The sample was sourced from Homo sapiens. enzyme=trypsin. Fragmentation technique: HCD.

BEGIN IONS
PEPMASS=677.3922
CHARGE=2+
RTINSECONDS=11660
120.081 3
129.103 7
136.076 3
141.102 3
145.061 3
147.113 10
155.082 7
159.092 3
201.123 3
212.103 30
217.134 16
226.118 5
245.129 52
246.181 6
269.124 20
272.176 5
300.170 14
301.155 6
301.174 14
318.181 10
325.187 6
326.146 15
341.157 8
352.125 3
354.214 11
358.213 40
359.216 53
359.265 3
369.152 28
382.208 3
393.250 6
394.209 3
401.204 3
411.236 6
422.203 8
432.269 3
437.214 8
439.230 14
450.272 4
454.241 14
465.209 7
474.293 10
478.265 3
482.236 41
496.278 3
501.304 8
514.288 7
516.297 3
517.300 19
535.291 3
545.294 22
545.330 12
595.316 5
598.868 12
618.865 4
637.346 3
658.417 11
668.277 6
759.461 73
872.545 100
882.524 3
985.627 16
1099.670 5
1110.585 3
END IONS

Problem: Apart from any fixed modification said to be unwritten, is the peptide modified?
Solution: Yes, it is modified: carbamylation on the N-terminus.

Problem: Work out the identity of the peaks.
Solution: {"129.103": "y1-H2O+", "147.113": "y1+", "155.082": "int GP", "212.103": "int PN", "246.181": "y2+", "269.124": "int GPN", "325.187": "int PNI", "341.157": "a4+", "352.125": "b4-NH3+", "359.265": "y3+", "369.152": "b4+", "382.208": "int GPNI", "401.204": "int TLAD", "454.241": "a5+", "465.209": "b5-NH3+", "474.293": "y4+", "482.236": "b5+", "545.330": "y5+", "595.316": "b6+", "598.868": "y11++", "618.865": "y12-NH3++", "658.417": "y6+", "759.461": "y7+", "872.545": "y8+", "985.627": "y9+", "1099.670": "y10+"}

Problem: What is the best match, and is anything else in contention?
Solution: [Carbamyl]-GGPNIITLADIVK
Posterior probability: 99%

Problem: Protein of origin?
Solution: Casein kinase II subunit alpha (CSNK2A1, P68400), residues 90 to 102 (not unique: other genes encoding it, 1).